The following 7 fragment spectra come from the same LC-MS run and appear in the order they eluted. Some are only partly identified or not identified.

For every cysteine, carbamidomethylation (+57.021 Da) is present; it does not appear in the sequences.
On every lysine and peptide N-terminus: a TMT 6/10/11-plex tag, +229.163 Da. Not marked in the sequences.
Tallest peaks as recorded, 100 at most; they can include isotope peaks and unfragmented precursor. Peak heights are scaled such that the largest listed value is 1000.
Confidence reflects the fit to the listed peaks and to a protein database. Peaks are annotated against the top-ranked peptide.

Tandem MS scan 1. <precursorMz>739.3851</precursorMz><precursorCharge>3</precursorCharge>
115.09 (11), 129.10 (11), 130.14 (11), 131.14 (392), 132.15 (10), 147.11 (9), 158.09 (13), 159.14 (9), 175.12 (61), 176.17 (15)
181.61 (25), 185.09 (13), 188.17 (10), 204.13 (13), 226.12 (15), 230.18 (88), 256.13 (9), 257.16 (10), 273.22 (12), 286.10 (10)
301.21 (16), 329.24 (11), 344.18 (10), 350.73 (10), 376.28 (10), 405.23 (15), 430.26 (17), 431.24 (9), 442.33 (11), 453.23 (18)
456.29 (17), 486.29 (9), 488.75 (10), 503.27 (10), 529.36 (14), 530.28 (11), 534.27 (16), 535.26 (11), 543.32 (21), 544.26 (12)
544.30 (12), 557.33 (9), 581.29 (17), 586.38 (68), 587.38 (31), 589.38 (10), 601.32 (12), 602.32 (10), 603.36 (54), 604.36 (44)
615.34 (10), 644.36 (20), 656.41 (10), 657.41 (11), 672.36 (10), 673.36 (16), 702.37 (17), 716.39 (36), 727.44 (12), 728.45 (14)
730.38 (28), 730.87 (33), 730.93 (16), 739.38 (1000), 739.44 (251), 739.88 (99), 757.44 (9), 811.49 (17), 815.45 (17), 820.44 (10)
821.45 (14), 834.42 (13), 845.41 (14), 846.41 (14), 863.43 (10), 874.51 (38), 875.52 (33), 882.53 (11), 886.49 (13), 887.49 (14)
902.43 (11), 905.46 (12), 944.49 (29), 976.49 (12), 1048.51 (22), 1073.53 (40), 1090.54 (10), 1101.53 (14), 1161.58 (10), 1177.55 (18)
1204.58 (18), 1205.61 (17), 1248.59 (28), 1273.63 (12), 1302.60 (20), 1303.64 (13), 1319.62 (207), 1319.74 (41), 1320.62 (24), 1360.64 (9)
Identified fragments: 175.12 is y1; 456.29 is y4; 543.32 is y5; 656.41 is y6; 727.44 is y7; 486.29 is b2; 557.33 is b3; 644.36 is b4; 757.44 is b5; 886.49 is b6; 158.09 is y1-NH3; 130.14 is reporter ion; 131.14 is reporter ion; 132.15 is reporter ion+i; 657.41 is y6+i; 728.45 is y7+i; 887.49 is b6+i
Top candidate: QQASLEEQN(+0.98)NDALSPAIR isolated at M+2 (prob. 40%); else QQASLEEQNN(+0.98)DALSPAIR isolated at M+2 (prob. 25%); else QQASLEEQ(+0.98)NNDALSPAIR isolated at M+2 (prob. 15%); else QQASLEEQNNDALSPAIR isolated at M+3 (prob. 5%)

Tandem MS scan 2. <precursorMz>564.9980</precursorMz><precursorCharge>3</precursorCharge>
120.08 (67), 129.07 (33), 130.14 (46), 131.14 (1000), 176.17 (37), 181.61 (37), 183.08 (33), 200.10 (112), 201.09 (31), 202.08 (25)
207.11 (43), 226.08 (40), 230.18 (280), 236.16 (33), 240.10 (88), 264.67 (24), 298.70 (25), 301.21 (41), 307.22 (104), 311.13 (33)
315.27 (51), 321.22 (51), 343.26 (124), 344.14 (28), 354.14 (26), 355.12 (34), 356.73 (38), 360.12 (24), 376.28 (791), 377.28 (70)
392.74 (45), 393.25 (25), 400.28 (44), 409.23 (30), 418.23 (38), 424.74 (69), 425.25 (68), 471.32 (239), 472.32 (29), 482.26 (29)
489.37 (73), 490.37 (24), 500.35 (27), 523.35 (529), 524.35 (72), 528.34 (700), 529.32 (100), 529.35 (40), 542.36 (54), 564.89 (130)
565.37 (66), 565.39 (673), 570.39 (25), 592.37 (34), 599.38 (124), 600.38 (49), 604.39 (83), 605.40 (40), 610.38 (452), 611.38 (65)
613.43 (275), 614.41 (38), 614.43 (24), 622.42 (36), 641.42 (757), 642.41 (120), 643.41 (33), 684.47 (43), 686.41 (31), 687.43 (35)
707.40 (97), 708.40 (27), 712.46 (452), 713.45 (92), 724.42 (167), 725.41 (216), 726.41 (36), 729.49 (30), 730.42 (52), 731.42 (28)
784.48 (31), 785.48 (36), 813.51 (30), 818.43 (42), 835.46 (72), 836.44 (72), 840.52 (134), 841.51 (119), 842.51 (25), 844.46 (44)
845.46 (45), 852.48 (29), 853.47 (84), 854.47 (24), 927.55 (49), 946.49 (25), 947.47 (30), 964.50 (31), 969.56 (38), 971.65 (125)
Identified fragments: 376.28 is y1; 523.35 is y2; 610.38 is y3; 724.42 is y4; 853.47 is y5; 343.26 is b1; 471.32 is b2; 528.34 is b3; 641.42 is b4; 712.46 is b5; 840.52 is b6; 969.56 is b7; 592.37 is y3-H2O; 707.40 is y4-NH3; 835.46 is y5-H2O; 836.44 is y5-NH3; 418.23 is y5-H2O^2; 964.50 is y6-NH3; 482.26 is y6-H2O^2; 315.27 is a1; 500.35 is a3; 613.43 is a4; 684.47 is a5; 200.10 is internal AQ; 202.08 is internal NS; 120.08 is Imm-F; 130.14 is reporter ion; 131.14 is reporter ion; 377.28 is y1+i; 472.32 is b2+i; 524.35 is y2+i; 529.35 is b3+i; 611.38 is y3+i; 614.43 is a4+i; 708.40 is y4-NH3+i; 854.47 is y5+i
Top candidate: LQGIAQQ(+0.98)NSFK (prob. 80%); else LQGIAQQN(+0.98)SFK (prob. 10%); else LQGIAQ(+0.98)QNSFK (prob. 5%)

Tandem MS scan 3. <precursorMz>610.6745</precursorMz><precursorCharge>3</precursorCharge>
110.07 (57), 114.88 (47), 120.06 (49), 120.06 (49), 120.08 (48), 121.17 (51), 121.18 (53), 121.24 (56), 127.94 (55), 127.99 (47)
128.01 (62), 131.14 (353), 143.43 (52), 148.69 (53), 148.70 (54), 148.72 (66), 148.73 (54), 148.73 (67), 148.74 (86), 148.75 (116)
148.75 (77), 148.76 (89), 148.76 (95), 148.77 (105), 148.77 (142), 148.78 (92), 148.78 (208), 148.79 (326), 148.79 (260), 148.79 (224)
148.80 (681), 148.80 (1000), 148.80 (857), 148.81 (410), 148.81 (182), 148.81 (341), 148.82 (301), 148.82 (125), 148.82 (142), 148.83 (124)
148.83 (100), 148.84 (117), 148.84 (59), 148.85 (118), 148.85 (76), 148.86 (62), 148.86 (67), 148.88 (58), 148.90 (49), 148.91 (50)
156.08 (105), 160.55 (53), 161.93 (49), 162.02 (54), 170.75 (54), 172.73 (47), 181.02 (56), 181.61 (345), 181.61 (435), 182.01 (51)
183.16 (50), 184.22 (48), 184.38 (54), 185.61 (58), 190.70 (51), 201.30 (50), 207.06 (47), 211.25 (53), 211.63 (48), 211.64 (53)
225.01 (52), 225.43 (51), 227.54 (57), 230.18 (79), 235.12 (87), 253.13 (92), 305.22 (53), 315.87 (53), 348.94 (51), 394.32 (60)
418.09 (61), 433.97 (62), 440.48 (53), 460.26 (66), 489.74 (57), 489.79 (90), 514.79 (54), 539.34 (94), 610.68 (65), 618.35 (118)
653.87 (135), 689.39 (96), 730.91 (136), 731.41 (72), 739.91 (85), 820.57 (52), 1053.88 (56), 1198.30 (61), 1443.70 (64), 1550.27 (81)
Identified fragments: 156.08 is y1; 253.13 is y2; 489.79 is b4^2; 618.35 is b6^2; 653.87 is b7^2; 689.39 is b8^2; 739.91 is b9^2; 730.91 is b9-H2O^2; 110.07 is Imm-H; 131.14 is reporter ion; 731.41 is b9-H2O^2+i
Top candidate: EKFDAWAATVPH (prob. 70%)

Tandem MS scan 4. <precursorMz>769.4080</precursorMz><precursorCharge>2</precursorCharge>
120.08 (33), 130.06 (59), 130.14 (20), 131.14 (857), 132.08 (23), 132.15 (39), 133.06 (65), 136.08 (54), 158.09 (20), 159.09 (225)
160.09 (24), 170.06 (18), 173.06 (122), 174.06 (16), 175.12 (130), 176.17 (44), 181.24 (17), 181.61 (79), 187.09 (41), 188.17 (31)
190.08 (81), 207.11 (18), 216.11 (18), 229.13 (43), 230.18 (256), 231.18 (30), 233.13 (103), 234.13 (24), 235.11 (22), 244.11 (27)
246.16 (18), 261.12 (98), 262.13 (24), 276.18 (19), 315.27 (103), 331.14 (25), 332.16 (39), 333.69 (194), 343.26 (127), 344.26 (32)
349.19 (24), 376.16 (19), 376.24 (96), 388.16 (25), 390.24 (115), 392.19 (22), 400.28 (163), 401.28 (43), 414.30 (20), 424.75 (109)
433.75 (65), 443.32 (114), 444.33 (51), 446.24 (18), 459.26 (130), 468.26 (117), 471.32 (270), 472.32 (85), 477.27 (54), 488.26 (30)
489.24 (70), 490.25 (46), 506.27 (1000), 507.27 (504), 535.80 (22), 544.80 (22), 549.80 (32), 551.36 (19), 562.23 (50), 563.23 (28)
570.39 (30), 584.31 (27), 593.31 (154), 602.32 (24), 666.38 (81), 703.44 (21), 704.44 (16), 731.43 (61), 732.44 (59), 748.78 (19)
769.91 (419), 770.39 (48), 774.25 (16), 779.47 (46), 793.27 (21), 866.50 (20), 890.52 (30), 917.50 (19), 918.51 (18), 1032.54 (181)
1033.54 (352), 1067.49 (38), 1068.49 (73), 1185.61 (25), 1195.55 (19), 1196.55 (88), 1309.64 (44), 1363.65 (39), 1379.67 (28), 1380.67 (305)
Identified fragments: 175.12 is y1; 246.16 is y2; 506.27 is y4; 1067.49 is y8; 1195.55 is y10; 343.26 is b1; 400.28 is b2; 471.32 is b3; 731.43 is b5; 917.50 is b6; 1032.54 is b7; 158.09 is y1-NH3; 229.13 is y2-NH3; 392.19 is y3-NH3; 488.26 is y4-H2O; 489.24 is y4-NH3; 315.27 is a1; 443.32 is a3; 703.44 is a5; 332.16 is internal APY; 562.23 is internal PYWD; 136.08 is Imm-Y; 159.09 is Imm-W; 130.14 is reporter ion; 131.14 is reporter ion; 132.15 is reporter ion+i; 160.09 is Imm-W+i; 344.26 is b1+i; 401.28 is b2+i; 444.33 is a3+i; 472.32 is b3+i; 490.25 is y4-NH3+i; 507.27 is y4+i; 563.23 is internal PYWD+i; 704.44 is a5+i; 918.51 is b6+i
Top candidate: LGAPYWDPYAR (prob. 99%)

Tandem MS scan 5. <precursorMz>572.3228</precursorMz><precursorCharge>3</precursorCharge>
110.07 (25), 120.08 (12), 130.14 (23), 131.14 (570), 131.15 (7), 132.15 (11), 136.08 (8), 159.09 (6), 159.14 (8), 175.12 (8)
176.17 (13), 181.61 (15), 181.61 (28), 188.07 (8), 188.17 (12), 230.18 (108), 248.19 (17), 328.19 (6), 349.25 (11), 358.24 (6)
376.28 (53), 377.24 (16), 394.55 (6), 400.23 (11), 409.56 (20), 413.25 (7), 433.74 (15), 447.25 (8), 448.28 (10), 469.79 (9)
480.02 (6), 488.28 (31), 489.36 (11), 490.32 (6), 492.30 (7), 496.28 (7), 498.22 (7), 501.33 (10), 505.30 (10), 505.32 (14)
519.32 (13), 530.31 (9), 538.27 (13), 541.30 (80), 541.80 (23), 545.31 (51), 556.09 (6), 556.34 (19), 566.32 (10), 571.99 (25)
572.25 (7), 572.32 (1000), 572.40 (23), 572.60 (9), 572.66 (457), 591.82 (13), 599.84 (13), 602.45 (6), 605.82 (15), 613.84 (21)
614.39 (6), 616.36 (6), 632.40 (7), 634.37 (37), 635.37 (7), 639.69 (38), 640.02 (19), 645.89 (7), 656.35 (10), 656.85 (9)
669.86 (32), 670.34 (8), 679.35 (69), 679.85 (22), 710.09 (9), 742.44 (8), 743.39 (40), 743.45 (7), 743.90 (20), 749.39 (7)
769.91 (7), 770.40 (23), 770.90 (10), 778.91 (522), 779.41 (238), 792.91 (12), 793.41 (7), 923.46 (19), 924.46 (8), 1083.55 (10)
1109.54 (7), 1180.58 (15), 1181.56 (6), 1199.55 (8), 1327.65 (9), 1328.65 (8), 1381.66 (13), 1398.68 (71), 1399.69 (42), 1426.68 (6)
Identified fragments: 376.28 is y1; 505.32 is y2; 656.35 is y3; 1083.55 is y8; 669.86 is y11^2; 377.24 is b1; 448.28 is b2; 519.32 is b3; 632.40 is b4; 488.28 is y2-NH3; 614.39 is b4-H2O; 742.44 is b6-H2O; 349.25 is a1; 566.32 is prec-H2O^3; 572.32 is prec^3; 120.08 is Imm-F; 130.14 is reporter ion; 131.14 is reporter ion; 131.15 is reporter ion; 132.15 is reporter ion+i; 572.66 is prec^3+i; 743.45 is b6-H2O+i
Top candidate: FAALAGAIDEEK, carrying a sodium ion in place of a proton (+21.982 Da) at an undetermined site (prob. 40%)

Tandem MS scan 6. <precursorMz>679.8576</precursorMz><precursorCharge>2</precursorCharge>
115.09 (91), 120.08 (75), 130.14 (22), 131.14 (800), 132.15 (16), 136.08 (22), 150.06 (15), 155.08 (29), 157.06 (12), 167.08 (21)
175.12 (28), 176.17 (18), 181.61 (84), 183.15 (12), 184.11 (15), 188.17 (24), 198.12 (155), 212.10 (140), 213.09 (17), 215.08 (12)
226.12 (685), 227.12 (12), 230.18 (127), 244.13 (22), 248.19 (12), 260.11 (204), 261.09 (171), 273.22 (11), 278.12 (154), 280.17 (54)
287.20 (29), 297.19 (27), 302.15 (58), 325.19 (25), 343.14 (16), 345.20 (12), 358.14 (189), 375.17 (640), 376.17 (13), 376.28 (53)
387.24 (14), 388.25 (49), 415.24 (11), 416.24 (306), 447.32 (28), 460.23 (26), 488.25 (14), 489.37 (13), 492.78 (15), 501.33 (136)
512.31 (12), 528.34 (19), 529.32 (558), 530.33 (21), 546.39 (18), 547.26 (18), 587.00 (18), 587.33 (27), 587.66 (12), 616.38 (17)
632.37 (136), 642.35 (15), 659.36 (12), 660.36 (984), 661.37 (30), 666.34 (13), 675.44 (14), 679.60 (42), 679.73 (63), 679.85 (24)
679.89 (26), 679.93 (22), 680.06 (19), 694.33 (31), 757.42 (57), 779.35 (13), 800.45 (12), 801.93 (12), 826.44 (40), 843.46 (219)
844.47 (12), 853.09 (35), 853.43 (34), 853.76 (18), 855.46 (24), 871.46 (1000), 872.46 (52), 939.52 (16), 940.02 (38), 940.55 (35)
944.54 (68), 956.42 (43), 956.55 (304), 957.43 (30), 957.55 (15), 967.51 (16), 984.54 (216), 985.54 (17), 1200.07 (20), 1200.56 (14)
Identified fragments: 150.06 is y1; 278.12 is y2; 375.17 is y3; 488.25 is y4; 287.20 is b1; 416.24 is b2; 529.32 is b3; 660.36 is b4; 757.42 is b5; 871.46 is b6; 984.54 is b7; 260.11 is y2-H2O; 261.09 is y2-NH3; 358.14 is y3-NH3; 642.35 is b4-H2O; 853.43 is b6-H2O; 967.51 is b7-NH3; 388.25 is a2; 501.33 is a3; 632.37 is a4; 843.46 is a6; 956.55 is a7; 679.85 is prec^2; 184.11 is internal PN-CO; 198.12 is internal PQ-CO; 212.10 is internal PN; 226.12 is internal PQ; 325.19 is internal PNI; 343.14 is internal MPN; 130.14 is reporter ion; 131.14 is reporter ion; 132.15 is reporter ion+i; 227.12 is internal PQ+i; 376.17 is y3+i; 530.33 is b3+i; 661.37 is b4+i; 844.47 is a6+i; 872.46 is b6+i; 957.55 is a7+i
Top candidate: GEIMPNIPQM (prob. 99%)

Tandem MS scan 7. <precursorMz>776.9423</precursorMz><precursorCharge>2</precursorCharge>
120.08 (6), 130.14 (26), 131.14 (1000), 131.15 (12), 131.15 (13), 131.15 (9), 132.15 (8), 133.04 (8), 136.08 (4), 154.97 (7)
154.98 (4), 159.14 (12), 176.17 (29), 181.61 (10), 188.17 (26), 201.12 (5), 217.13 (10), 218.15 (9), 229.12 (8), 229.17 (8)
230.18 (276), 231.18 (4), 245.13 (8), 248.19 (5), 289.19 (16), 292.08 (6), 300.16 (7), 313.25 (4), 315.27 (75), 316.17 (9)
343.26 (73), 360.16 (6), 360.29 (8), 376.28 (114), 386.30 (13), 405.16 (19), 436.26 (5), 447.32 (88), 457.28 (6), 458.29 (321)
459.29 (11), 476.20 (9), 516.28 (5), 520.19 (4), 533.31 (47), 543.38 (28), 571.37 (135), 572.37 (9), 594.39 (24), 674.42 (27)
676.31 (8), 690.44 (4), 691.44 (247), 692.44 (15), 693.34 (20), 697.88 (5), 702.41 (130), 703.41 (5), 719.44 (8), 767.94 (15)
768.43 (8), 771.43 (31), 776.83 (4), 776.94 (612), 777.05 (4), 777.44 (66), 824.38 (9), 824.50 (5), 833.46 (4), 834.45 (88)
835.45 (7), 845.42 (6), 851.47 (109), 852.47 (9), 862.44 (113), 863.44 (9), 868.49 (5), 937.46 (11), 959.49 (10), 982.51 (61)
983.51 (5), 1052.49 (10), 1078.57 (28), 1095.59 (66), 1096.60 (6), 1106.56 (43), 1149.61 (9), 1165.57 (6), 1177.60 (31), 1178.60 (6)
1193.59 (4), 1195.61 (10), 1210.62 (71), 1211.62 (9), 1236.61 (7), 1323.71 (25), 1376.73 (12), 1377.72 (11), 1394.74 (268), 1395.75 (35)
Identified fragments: 376.28 is y1; 447.32 is y2; 594.39 is y3; 691.44 is y4; 851.47 is y5; 982.51 is y6; 1095.59 is y7; 1210.62 is y8; 343.26 is b1; 458.29 is b2; 571.37 is b3; 702.41 is b4; 862.44 is b5; 959.49 is b6; 1106.56 is b7; 1177.60 is b8; 674.42 is y4-NH3; 834.45 is y5-NH3; 1078.57 is y7-NH3; 1193.59 is y8-NH3; 315.27 is a1; 543.38 is a3; 1149.61 is a8; 767.94 is prec-H2O^2; 776.94 is prec^2; 201.12 is internal DL-CO; 217.13 is internal PF-CO; 229.12 is internal DL; 245.13 is internal PF; 292.08 is internal MC; 316.17 is internal PFA; 405.16 is internal CPF; 476.20 is internal CPFA; 520.19 is internal DLMC; 120.08 is Imm-F; 133.04 is Imm-C(cam); 130.14 is reporter ion; 131.14 is reporter ion; 131.15 is reporter ion; 131.15 is reporter ion; 131.15 is reporter ion; 459.29 is b2+i; 572.37 is b3+i; 692.44 is y4+i; 703.41 is b4+i; 777.44 is prec^2+i; 835.45 is y5-NH3+i; 852.47 is y5+i; 863.44 is b5+i; 983.51 is y6+i; 1096.60 is y7+i; 1178.60 is b8+i; 1211.62 is y8+i
Top candidate: IDLMCPFAK (prob. 99%)

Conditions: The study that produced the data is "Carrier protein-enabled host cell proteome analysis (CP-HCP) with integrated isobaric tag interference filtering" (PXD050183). Sample from Escherichia coli. Experimental condition: strain: DH5-alpha; material: cell lysate digest; medium: LB broth. Protease: trypsin. Mass spectrometer Orbitrap Fusion, fragmentation HCD.